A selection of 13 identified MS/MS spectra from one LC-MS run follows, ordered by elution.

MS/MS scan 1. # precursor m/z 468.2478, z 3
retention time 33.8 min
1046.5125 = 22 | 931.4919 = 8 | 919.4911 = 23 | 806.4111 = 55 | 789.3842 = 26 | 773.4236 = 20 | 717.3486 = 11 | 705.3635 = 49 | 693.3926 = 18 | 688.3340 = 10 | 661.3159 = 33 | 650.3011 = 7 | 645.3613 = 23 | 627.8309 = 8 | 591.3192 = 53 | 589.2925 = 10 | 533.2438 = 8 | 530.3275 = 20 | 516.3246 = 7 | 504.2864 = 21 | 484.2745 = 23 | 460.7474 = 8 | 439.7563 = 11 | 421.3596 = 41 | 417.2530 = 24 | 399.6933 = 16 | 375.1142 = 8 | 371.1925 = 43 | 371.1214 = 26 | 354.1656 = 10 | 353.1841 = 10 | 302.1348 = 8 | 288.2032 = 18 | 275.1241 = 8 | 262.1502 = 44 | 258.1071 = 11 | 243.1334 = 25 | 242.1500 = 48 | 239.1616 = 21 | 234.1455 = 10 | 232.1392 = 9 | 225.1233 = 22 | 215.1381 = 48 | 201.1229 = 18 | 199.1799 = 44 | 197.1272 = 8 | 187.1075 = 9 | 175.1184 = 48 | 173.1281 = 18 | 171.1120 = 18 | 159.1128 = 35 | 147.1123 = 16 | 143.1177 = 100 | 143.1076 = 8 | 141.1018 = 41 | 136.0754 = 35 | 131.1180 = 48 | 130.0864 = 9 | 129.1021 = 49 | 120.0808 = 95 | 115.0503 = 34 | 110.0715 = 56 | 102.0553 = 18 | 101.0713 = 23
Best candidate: GLSVDSAQEVK[GG]R (99%)
Monoisotopic mass: 1401.7212 Da
Mass error: +0.3 ppm
Bonds covered: 8 of 11
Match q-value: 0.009
Taxon: Mus musculus
Observed mass: 1401.722 Da
Ion assignments: {"101.0713": "imm(Q)", "102.0553": "imm(E)", "143.1177": "a2", "171.1120": "b2", "175.1184": "y1", "417.2530": "y2", "516.3246": "y3", "645.3613": "y4", "773.4236": "y5", "931.4919": "y7", "1046.5125": "y8"}

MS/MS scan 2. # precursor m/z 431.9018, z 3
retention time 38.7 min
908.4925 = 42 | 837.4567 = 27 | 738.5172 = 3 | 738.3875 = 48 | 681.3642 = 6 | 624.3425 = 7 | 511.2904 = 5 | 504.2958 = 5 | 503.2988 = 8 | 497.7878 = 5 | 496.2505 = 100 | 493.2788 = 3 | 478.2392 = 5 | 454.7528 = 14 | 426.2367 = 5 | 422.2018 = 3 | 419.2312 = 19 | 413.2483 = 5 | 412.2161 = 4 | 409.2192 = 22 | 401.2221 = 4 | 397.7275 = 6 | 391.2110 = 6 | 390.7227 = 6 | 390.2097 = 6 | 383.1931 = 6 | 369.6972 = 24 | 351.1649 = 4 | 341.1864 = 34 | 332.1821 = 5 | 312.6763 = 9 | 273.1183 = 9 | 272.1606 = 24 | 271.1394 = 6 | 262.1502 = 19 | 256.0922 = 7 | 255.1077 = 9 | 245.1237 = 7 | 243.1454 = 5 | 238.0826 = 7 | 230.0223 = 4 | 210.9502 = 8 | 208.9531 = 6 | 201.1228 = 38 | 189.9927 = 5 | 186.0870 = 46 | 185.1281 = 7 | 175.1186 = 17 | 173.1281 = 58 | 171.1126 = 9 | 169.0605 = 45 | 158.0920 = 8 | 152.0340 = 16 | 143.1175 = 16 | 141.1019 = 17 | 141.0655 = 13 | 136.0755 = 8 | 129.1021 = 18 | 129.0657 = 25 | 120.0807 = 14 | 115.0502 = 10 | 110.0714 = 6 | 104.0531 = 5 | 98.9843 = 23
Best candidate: GQSLAVK[GG]SFSR (99%)
Monoisotopic mass: 1292.6837 Da
Mass error: -0.1 ppm
Bonds covered: 9 of 10
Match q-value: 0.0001
Taxon: Mus musculus
Observed mass: 1292.684 Da
Ion assignments: {"120.0807": "imm(F)", "143.1175": "internal AV-CO", "158.0920": "a2", "169.0605": "b2-NH3", "171.1126": "internal AV", "173.1281": "internal SL-CO", "175.1186": "y1", "185.1281": "internal LA", "186.0870": "b2", "201.1228": "internal SL", "245.1237": "a3", "255.1077": "b3-H2O", "256.0922": "b3-NH3", "262.1502": "y2", "272.1606": "internal SLA", "273.1183": "b3", "369.6972": "y5++", "390.7227": "b7-H2O++", "391.2110": "y3-H2O", "409.2192": "y3", "413.2483": "internal AVK[GG]", "419.2312": "y6++", "454.7528": "y7++", "478.2392": "y4-H2O", "496.2505": "y4", "511.2904": "y8++", "738.3875": "y5", "837.4567": "y6", "908.4925": "y7"}

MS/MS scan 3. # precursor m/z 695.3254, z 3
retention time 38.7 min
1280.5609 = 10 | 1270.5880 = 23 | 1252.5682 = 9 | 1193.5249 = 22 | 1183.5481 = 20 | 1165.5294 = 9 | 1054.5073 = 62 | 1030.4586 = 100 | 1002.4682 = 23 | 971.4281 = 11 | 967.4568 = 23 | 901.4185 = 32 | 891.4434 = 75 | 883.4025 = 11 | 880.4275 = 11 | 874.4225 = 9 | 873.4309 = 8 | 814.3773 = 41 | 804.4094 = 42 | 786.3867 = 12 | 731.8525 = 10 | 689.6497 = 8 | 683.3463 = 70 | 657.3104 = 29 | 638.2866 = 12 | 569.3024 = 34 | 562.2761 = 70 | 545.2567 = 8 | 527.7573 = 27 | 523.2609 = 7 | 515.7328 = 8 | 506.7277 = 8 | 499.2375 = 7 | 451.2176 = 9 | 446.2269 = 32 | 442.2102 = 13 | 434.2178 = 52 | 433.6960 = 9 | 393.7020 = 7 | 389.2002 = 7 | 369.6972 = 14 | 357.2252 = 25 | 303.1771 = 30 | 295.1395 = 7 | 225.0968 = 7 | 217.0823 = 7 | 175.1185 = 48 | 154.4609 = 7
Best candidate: SIRPDNMSEYSK[GG]QMQR (99%)
Monoisotopic mass: 2082.9575 Da
Mass error: -1.5 ppm
Bonds covered: 12 of 15
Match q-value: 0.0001
Observed mass: 2082.954 Da
Ion assignments: {"175.1185": "y1", "217.0823": "internal SE", "303.1771": "y2", "357.2252": "b3", "434.2178": "y3", "442.2102": "b8-H2O++", "446.2269": "y6++", "451.2176": "b8++", "506.7277": "b9-H2O++", "515.7328": "b9++", "527.7573": "y7++", "562.2761": "y4", "569.3024": "b5", "683.3463": "b6", "689.6497": "precursor-NH3+++", "786.3867": "a7", "804.4094": "y5", "814.3773": "b7", "873.4309": "y6-H2O", "874.4225": "y6-NH3", "883.4025": "b8-H2O", "891.4434": "y6", "901.4185": "b8", "1002.4682": "a9", "1030.4586": "b9", "1054.5073": "y7", "1165.5294": "y8-H2O", "1183.5481": "y8", "1193.5249": "b10", "1252.5682": "y9-H2O", "1270.5880": "y9", "1280.5609": "b11"}

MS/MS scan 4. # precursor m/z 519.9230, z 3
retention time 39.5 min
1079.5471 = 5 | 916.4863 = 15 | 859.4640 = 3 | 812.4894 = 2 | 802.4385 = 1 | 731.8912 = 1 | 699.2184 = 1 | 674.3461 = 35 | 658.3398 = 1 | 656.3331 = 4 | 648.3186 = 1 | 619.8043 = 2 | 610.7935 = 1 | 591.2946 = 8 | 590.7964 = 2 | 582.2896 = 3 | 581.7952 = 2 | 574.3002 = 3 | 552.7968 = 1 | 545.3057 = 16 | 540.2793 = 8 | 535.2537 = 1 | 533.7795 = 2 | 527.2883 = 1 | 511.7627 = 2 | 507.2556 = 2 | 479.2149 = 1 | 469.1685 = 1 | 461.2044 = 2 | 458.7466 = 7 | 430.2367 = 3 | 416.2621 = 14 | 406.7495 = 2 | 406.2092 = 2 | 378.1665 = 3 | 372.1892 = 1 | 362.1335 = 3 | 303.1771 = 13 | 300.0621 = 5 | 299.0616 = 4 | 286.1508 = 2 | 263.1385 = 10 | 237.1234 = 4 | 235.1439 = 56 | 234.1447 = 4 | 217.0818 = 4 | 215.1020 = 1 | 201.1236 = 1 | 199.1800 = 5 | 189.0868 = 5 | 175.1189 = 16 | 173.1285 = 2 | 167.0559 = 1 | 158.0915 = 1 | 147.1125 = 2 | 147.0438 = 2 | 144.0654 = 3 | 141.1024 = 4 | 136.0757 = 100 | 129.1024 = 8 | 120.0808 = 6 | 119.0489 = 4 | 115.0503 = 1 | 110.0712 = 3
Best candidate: YVDTYK[GG]EELQR (99%)
Monoisotopic mass: 1556.7471 Da
Mass error: +0.1 ppm
Bonds covered: 9 of 10
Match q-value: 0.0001
Taxon: Mus musculus
Observed mass: 1556.747 Da
Ion assignments: {"136.0757": "imm(Y)", "158.0915": "y1-NH3", "175.1189": "y1", "189.0868": "internal DT-CO", "215.1020": "internal VD", "217.0818": "internal DT", "235.1439": "a2", "263.1385": "b2", "286.1508": "y2-NH3", "303.1771": "y2", "372.1892": "internal K[GG]E", "378.1665": "b3", "406.2092": "internal YK[GG]", "416.2621": "y3", "458.7466": "y6++", "461.2044": "b4-H2O", "479.2149": "b4", "507.2556": "internal TYK[GG]", "527.2883": "y4-H2O", "535.2537": "internal YK[GG]E", "540.2793": "y7++", "545.3057": "y4", "581.7952": "y8-H2O++", "582.2896": "y8-NH3++", "590.7964": "y8++", "648.3186": "y9++", "656.3331": "y5-H2O", "674.3461": "y5", "916.4863": "y6", "1079.5471": "y7"}

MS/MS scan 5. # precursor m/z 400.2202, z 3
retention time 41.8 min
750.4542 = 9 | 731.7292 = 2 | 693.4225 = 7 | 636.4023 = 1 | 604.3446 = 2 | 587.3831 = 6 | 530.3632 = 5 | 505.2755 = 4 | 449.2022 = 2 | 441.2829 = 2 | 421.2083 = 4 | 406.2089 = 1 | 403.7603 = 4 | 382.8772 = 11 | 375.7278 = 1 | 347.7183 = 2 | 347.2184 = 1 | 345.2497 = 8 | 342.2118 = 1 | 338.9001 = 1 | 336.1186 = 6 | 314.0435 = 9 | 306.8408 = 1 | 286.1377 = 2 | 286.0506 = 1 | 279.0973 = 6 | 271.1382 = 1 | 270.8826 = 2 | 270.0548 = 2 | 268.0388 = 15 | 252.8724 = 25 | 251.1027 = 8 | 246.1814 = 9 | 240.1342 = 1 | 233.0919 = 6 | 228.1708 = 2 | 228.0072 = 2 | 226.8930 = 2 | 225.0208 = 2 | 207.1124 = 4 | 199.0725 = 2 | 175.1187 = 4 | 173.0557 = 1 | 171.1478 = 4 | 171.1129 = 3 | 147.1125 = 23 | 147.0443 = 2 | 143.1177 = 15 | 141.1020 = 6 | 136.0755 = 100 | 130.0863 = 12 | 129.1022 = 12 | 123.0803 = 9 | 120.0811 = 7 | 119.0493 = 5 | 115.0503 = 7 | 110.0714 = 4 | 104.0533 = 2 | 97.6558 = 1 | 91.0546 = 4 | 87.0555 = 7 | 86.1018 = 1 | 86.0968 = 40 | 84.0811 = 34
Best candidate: YDGIYK[GG]VVK (99%)
Monoisotopic mass: 1197.6394 Da
Mass error: -0.5 ppm
Bonds covered: 7 of 8
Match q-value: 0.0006
Observed mass: 1197.639 Da
Ion assignments: {"84.0811": "imm(K-NH3)", "86.0968": "imm(L/I)", "129.1022": "y1-H2O", "130.0863": "y1-NH3", "136.0755": "imm(Y)", "143.1177": "internal GI-CO", "147.1125": "y1", "171.1129": "internal GI", "173.0557": "internal DG", "228.1708": "y2-H2O", "246.1814": "y2", "251.1027": "a2", "279.0973": "b2", "286.1377": "internal DGI", "336.1186": "b3", "342.2118": "internal K[GG]V", "345.2497": "y3", "375.7278": "y5++", "406.2089": "internal YK[GG]", "421.2083": "a4", "441.2829": "internal K[GG]VV", "449.2022": "b4", "505.2755": "internal YK[GG]V", "587.3831": "y4", "604.3446": "internal YK[GG]VV", "750.4542": "y5"}

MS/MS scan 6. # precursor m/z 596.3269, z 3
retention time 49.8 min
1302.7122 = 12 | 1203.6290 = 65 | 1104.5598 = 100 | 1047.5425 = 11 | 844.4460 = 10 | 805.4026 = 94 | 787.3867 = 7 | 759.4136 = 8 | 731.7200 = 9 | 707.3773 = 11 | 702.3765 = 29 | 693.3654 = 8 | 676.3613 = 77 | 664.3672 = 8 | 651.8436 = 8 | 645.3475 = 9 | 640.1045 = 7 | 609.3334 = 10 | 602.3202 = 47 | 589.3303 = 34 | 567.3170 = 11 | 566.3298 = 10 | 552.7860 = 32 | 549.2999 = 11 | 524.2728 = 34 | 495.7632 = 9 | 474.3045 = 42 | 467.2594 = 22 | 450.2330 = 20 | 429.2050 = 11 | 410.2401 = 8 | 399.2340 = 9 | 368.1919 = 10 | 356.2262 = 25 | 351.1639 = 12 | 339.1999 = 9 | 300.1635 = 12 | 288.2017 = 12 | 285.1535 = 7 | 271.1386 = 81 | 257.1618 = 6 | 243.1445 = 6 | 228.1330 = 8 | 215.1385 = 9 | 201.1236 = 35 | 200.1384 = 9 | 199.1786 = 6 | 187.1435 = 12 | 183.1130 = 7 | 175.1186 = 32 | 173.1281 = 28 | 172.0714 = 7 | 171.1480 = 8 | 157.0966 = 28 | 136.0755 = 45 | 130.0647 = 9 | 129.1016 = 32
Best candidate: VGNLTVVGK[GG]ESDSVLR (99%)
Monoisotopic mass: 1785.9585 Da
Mass error: +0.2 ppm
Bonds covered: 14 of 15
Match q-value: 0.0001
Taxon: Mus musculus
Observed mass: 1785.959 Da
Ion assignments: {"129.1016": "a2", "157.0966": "b2", "172.0714": "internal GN", "173.1281": "internal TV-CO", "175.1186": "y1", "183.1130": "internal TV-H2O", "187.1435": "internal LT-CO", "200.1384": "internal NL-CO", "201.1236": "internal TV", "215.1385": "internal LT", "228.1330": "internal NL", "243.1445": "a3", "271.1386": "b3", "285.1535": "internal GNL", "288.2017": "y2", "300.1635": "internal GK[GG]", "399.2340": "internal VGK[GG]", "429.2050": "internal GK[GG]E", "467.2594": "b5-H2O", "474.3045": "y4", "524.2728": "y8++", "552.7860": "y9++", "566.3298": "b6-H2O", "567.3170": "b6-NH3", "589.3303": "y5", "602.3202": "y10++", "651.8436": "y11++", "676.3613": "y6", "693.3654": "y12-H2O++", "702.3765": "y12++", "787.3867": "y7-H2O", "805.4026": "y7", "844.4460": "y15++", "1047.5425": "y8", "1104.5598": "y9", "1203.6290": "y10", "1302.7122": "y11"}

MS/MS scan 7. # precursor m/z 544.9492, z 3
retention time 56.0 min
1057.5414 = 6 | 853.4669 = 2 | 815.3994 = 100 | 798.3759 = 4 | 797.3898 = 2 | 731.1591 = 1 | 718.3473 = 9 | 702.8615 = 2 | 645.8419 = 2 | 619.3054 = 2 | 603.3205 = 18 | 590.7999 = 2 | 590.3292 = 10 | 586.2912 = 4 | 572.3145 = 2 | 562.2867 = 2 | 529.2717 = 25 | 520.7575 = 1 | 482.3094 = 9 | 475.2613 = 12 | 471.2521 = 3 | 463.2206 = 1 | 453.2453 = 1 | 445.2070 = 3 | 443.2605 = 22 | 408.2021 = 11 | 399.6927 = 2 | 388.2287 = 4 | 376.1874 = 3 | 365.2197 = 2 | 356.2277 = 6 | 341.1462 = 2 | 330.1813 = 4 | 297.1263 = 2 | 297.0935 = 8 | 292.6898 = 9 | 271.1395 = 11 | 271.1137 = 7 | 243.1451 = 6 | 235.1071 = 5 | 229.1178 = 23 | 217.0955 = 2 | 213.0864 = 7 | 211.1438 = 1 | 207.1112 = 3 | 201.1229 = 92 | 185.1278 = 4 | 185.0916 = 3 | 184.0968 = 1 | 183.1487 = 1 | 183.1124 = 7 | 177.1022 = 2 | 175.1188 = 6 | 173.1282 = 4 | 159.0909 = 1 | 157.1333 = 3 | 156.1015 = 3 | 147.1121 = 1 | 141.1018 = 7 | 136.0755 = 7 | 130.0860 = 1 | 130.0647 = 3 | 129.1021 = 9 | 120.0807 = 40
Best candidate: DLFSLK[GG]PDQSNVR (99%)
Monoisotopic mass: 1631.8267 Da
Mass error: -0.6 ppm
Bonds covered: 10 of 12
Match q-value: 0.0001
Taxon: Mus musculus
Observed mass: 1631.826 Da
Ion assignments: {"120.0807": "imm(F)", "175.1188": "y1", "185.0916": "internal PD-CO", "201.1229": "a2", "207.1112": "internal FS-CO", "213.0864": "internal PD", "217.0955": "internal FS-H2O", "229.1178": "b2", "235.1071": "internal FS", "341.1462": "internal PDQ", "356.2277": "internal LK[GG]", "376.1874": "b3", "388.2287": "y3", "399.6927": "y7-NH3++", "408.2021": "y7++", "443.2605": "internal SLK[GG]", "445.2070": "b4-H2O", "463.2206": "b4", "475.2613": "y4", "520.7575": "y8-NH3++", "529.2717": "y8++", "586.2912": "y5-NH3", "590.3292": "internal FSLK[GG]", "603.3205": "y5", "702.8615": "y11++", "718.3473": "y6", "797.3898": "y7-H2O", "798.3759": "y7-NH3", "815.3994": "y7", "1057.5414": "y8"}

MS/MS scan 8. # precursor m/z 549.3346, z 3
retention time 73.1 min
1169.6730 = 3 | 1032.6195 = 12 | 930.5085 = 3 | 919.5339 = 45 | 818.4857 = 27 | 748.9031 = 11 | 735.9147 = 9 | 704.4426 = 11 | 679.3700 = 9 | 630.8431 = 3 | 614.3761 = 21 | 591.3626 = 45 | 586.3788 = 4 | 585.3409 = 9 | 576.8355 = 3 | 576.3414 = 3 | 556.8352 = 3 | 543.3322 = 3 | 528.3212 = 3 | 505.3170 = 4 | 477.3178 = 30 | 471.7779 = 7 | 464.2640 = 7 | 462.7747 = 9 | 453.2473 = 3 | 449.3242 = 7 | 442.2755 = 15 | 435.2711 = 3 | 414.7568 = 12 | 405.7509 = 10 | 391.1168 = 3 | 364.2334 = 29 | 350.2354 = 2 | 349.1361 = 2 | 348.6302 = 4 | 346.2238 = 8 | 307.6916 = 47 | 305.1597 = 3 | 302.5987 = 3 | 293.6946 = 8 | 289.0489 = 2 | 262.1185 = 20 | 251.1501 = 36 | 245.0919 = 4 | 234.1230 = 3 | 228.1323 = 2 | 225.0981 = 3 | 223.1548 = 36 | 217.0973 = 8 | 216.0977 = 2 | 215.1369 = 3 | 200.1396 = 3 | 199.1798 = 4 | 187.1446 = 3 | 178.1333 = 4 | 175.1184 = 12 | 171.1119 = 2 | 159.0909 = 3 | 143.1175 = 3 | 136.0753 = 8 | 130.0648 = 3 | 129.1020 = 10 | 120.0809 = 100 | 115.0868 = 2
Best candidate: HILLHLTNLGVLFR (99%)
Monoisotopic mass: 1644.9828 Da
Mass error: -0.5 ppm
Bonds covered: 11 of 13
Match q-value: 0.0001
Taxon: Mus musculus
Observed mass: 1644.982 Da
Ion assignments: {"120.0809": "imm(F)", "143.1175": "internal LG-CO", "171.1119": "internal LG", "175.1184": "y1", "187.1446": "internal LT-CO", "200.1396": "internal NL-CO", "215.1369": "internal LT", "216.0977": "internal TN", "223.1548": "a2", "228.1323": "internal NL", "251.1501": "b2", "305.1597": "y2-NH3", "307.6916": "b5++", "346.2238": "b3-H2O", "364.2334": "b3", "405.7509": "b7-H2O++", "414.7568": "b7++", "435.2711": "y3", "449.3242": "a4", "462.7747": "b8-H2O++", "471.7779": "b8++", "477.3178": "b4", "528.3212": "b9++", "543.3322": "precursor-H2O+++", "556.8352": "b10++", "576.3414": "y10-H2O++", "585.3409": "y10++", "586.3788": "a5", "591.3626": "y5", "614.3761": "b5", "704.4426": "y6", "818.4857": "y7", "919.5339": "y8", "1032.6195": "y9", "1169.6730": "y10"}

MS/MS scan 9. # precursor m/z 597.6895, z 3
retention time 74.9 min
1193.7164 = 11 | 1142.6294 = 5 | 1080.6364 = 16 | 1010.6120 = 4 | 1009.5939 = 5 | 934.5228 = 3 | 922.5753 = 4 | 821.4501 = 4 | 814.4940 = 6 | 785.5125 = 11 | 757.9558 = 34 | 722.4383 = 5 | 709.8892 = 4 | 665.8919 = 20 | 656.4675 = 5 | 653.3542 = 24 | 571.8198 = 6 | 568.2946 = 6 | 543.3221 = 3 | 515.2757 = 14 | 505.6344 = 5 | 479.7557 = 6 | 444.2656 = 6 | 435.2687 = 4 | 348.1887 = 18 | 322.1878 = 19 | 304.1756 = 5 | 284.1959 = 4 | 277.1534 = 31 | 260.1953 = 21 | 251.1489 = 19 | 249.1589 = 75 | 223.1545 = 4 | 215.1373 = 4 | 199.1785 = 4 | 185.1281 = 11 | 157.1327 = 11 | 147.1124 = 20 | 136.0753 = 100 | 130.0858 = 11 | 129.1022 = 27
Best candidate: YLALHLASHELGLLLK (99%)
Monoisotopic mass: 1790.0454 Da
Mass error: +0.7 ppm
Bonds covered: 14 of 15
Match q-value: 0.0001
Taxon: Mus musculus
Observed mass: 1790.047 Da
Ion assignments: {"129.1022": "y1-H2O", "130.0858": "y1-NH3", "136.0753": "imm(Y)", "147.1124": "y1", "157.1327": "internal LA-CO", "185.1281": "internal LA", "223.1545": "internal LH-CO", "249.1589": "a2", "251.1489": "internal LH", "260.1953": "y2", "277.1534": "b2", "284.1959": "internal LGL", "322.1878": "internal ALH", "348.1887": "b3", "435.2687": "internal LALH", "505.6344": "y14+++", "568.2946": "b10++", "653.3542": "b12++", "656.4675": "y6", "665.8919": "y12++", "709.8892": "b13++", "722.4383": "y13++", "757.9558": "y14++", "785.5125": "y7", "814.4940": "y15++", "922.5753": "y8", "1009.5939": "y9", "1080.6364": "y10", "1193.7164": "y11"}

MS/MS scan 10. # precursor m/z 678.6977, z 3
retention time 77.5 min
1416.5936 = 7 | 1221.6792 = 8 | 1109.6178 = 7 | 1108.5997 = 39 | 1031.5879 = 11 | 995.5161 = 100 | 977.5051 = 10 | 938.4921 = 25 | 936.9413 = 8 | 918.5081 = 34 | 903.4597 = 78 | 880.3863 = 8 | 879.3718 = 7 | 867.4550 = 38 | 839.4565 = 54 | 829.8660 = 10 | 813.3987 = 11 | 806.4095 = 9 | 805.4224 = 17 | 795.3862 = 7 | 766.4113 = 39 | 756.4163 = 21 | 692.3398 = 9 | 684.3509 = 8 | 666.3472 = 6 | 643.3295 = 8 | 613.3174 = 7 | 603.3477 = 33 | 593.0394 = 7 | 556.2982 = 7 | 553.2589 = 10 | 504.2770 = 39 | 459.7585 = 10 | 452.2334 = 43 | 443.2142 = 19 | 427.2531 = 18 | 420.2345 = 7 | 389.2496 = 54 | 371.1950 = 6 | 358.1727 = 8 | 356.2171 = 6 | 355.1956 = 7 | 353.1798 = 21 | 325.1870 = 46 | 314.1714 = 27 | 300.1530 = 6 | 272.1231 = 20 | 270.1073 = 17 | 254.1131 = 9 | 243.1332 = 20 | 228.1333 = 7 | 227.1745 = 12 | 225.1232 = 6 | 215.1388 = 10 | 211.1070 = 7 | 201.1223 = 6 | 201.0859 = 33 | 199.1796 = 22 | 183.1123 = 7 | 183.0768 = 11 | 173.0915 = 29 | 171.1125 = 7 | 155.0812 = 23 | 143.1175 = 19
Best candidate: EAAVEALELLGATYVDK[GG]K (99%)
Monoisotopic mass: 2033.0681 Da
Mass error: +1.6 ppm
Bonds covered: 13 of 17
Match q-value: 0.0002
Observed mass: 2033.071 Da
Ion assignments: {"143.1175": "internal AV-CO", "171.1125": "internal AV", "173.0915": "a2", "183.0768": "b2-H2O", "199.1796": "internal LL-CO", "201.0859": "b2", "215.1388": "internal LE-CO", "225.1232": "internal LE-H2O", "227.1745": "internal LL", "243.1332": "internal LE", "254.1131": "b3-H2O", "272.1231": "b3", "300.1530": "internal AVE", "314.1714": "internal EAL", "353.1798": "b4-H2O", "356.2171": "internal LEL", "358.1727": "internal DK[GG]", "371.1950": "b4", "389.2496": "y2", "427.2531": "internal ALEL", "443.2142": "internal EALE", "504.2770": "y3", "553.2589": "b6-H2O", "603.3477": "y4", "666.3472": "b7-H2O", "684.3509": "b7", "766.4113": "y5", "795.3862": "b8-H2O", "813.3987": "b8", "867.4550": "y6", "938.4921": "y7", "977.5051": "y8-H2O", "995.5161": "y8", "1108.5997": "y9", "1221.6792": "y10"}

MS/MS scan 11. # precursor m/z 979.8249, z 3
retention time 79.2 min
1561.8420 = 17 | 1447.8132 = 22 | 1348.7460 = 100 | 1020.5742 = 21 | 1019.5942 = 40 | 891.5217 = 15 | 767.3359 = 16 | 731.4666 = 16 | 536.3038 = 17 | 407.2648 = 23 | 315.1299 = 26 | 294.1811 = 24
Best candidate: NAENQQVNNDSYLVSK[GG]QELLELFK (90%)
Monoisotopic mass: 2936.4516 Da
Mass error: +0.4 ppm
Bonds covered: 7 of 23
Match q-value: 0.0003
Taxon: Mus musculus
Observed mass: 2936.453 Da
Ion assignments: {"294.1811": "y2", "315.1299": "b3", "407.2648": "y3", "536.3038": "y4", "767.3359": "b7-NH3", "891.5217": "y7", "1348.7460": "y10", "1447.8132": "y11"}

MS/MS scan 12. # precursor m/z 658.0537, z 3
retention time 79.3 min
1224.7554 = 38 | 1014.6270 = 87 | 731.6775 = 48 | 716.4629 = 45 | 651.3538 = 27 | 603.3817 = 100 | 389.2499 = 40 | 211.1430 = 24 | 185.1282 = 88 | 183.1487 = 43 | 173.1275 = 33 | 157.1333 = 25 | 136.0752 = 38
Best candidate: LASLESFPIGQLITLK[GG]K (85%)
Monoisotopic mass: 1971.1405 Da
Mass error: -0.6 ppm
Bonds covered: 6 of 16
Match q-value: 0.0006
Taxon: Mus musculus
Observed mass: 1971.139 Da
Ion assignments: {"157.1333": "a2", "183.1487": "internal PI-CO", "185.1282": "b2", "211.1430": "internal PI", "389.2499": "y2", "603.3817": "y4", "716.4629": "y5", "1014.6270": "y8", "1224.7554": "y10"}

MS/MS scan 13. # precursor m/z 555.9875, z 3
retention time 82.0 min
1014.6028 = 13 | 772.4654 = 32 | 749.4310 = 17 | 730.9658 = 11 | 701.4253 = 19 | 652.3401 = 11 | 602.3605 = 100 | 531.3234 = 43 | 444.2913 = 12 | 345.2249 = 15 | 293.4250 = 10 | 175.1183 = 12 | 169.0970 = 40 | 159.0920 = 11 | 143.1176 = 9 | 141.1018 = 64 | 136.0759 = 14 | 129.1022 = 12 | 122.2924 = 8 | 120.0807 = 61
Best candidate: APPTWVK[GG]AVASVLGR (99%)
Monoisotopic mass: 1664.9362 Da
Mass error: +2.7 ppm
Bonds covered: 9 of 14
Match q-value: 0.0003
Taxon: Mus musculus
Observed mass: 1664.941 Da
Ion assignments: {"141.1018": "a2", "159.0920": "imm(W)", "169.0970": "b2", "175.1183": "y1", "345.2249": "y3", "444.2913": "y4", "531.3234": "y5", "602.3605": "y6", "652.3401": "b6", "701.4253": "y7", "749.4310": "y13++", "772.4654": "y8", "1014.6028": "y9"}

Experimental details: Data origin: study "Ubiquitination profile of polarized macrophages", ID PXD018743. The biological source of the sample is Mus musculus. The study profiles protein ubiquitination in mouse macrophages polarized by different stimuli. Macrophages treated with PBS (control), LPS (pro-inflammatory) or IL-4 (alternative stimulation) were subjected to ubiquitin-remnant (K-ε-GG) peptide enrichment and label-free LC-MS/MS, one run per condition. Recorded for this sample: material: macrophages; treatment: interleukin-4; extract: K-ε-GG ubiquitin remnant peptide enrichment. Protease used: trypsin. Tandem mass spectra were obtained on Q Exactive by means of HCD fragmentation.